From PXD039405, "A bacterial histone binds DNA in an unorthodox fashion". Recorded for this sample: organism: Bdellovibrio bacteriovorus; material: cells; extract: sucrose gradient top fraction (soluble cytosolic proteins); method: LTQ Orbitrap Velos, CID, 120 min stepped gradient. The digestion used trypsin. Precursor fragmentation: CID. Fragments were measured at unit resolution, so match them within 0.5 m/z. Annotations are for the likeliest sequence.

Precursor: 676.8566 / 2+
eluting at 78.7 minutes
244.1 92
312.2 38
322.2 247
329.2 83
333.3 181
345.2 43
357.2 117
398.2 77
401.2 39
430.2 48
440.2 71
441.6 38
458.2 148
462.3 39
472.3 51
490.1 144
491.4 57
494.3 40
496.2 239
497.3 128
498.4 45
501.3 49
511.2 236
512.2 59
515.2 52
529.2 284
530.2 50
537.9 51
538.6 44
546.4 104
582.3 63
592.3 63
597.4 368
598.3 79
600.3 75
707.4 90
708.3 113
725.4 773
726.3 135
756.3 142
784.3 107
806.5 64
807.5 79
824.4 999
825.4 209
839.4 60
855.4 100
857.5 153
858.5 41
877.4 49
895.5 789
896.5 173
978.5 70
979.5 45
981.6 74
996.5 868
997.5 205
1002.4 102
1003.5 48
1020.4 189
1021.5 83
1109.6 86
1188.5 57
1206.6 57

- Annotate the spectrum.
  333.3 = y3 +SVK; 496.2 = y4 +Y; 597.4 = y5 +T; 725.4 = y6 +Q; 824.4 = y7 +V; 895.5 = y8 +A; 996.5 = y9 +T; 1109.6 = y10 +I; 244.1 = b3 +GGE; 357.2 = b4 +I; 458.2 = b5 +T; 529.2 = b6 +A; 756.3 = b8 +VQ; 857.5 = b9 +T; 1020.4 = b10 +Y; 1206.6 = b12 +SV; 707.4 = y6-H2O; 708.3 = y6-NH3; 806.5 = y7-H2O; 877.4 = y8-H2O; 978.5 = y9-H2O; 546.4 = y10-H2O++; 440.2 = b5-H2O; 511.2 = b6-H2O; 839.4 = b9-H2O; 1002.4 = b10-H2O; 1188.5 = b12-H2O; 329.2 = a4; 430.2 = a5; 501.3 = a6; 600.3 = a7; 512.2 = b6-H2O isotope; 530.2 = b6 isotope; 598.3 = y5 isotope; 726.3 = y6 isotope; 825.4 = y7 isotope; 858.5 = b9 isotope; 896.5 = y8 isotope; 997.5 = y9 isotope; 1021.5 = b10 isotope

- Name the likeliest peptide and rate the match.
  GGEITAVQTYSVK
Conf.: very strong, 99%

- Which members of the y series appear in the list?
  y3, y4, y5, y6, y7, y8, y9 and y10.

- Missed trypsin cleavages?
  None were missed.

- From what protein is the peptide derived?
  Penicillin-binding protein activator (B9G79_00370, A0A1Z3N3S5, Bdellovibrio bacteriovorus), residues 336 to 348.

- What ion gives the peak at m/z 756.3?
  Ion b8 is the peak at m/z 756.3: the first 8 residues (GGEITAVQ), charge 1+.